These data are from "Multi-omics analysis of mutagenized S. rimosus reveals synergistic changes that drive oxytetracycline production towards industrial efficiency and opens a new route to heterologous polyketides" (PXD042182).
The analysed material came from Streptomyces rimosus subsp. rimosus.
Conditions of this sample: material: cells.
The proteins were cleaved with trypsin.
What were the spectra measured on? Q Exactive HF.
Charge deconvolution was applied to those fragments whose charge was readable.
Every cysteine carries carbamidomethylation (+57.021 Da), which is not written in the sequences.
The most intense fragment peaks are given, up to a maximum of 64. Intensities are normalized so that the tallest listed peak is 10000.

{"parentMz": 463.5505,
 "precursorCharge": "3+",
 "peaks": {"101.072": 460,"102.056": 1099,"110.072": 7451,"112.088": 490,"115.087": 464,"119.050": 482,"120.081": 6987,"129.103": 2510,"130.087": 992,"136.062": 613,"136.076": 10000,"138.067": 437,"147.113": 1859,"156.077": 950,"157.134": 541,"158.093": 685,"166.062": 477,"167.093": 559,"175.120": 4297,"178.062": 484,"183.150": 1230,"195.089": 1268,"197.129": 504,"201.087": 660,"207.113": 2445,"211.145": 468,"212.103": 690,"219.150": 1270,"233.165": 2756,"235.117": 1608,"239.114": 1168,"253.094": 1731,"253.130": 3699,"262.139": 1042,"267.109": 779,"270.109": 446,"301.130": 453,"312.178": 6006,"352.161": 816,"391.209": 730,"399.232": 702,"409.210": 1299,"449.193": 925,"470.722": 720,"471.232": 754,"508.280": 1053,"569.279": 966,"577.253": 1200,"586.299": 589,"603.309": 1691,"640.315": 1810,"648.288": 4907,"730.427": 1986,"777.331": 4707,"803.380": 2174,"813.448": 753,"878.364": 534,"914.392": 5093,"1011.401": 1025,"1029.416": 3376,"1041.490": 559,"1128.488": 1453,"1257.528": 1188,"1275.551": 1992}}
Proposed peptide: LFVDHEAQNCR
Reliability: 99%
Molecular formula: C58H89N19O19S; Calculated mass: 1387.6303 Da; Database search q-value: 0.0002; Taxon: Streptomyces rimosus
Identified fragments: 110.072: H immonium, 120.081: F immonium, 914.392: y(7), 648.288: y(5), 777.331: y(6), 175.120: y(1), 1029.416: y(8), 233.165: a(2), 1275.551: y(10), 253.094: internal DH, 1128.488: y(9), 577.253: y(4), 239.114: internal HE-28, 102.056: E immonium, 1011.401: y(8)-18, 449.193: y(3), 352.161: internal VDH, 267.109: internal HE, 158.093: y(1)-17, 201.087: internal EA, 112.088: R-17 immonium, 101.072: Q immonium